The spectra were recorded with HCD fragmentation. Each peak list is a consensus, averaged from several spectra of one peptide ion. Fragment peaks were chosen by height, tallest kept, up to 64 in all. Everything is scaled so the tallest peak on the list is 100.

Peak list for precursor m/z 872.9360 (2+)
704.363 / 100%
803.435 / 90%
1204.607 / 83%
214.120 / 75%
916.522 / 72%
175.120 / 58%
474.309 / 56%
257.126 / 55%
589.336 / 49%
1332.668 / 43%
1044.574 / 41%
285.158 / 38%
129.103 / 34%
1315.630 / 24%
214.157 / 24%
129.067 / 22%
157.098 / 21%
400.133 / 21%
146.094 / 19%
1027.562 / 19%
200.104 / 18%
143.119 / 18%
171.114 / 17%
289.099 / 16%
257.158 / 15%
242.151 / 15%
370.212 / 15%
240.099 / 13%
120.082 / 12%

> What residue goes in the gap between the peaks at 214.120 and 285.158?
gap=71.038; residue=alanine (A); residue mass=71.037

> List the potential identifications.
[Carbamyl]-LGAQQC[Carbamidomethyl]QLVDDSLVR (0.99)

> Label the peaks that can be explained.
704.36 y(6)
803.44 y(7)
1204.61 y(10)
214.12 b(2)
916.52 y(8)
175.12 y(1)
474.31 y(4)
257.13 internal QQ
589.34 y(5)
1332.67 y(11)
1044.57 y(9)
285.16 b(3)
129.10 a(1)
1315.63 y(11)-NH3
214.16 internal QL-CO
129.07 internal GA
157.10 b(1)
200.10 internal AQ
289.10 internal QC[Carbamidomethyl]
242.15 internal QL

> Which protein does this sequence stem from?
CTP synthase (pyrG, P0A7E5), residues 441 to 455.

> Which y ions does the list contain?
y1, y4, y5, y6, y7, y8, y9, y10 and y11.

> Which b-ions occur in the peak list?
b1, b2 and b3.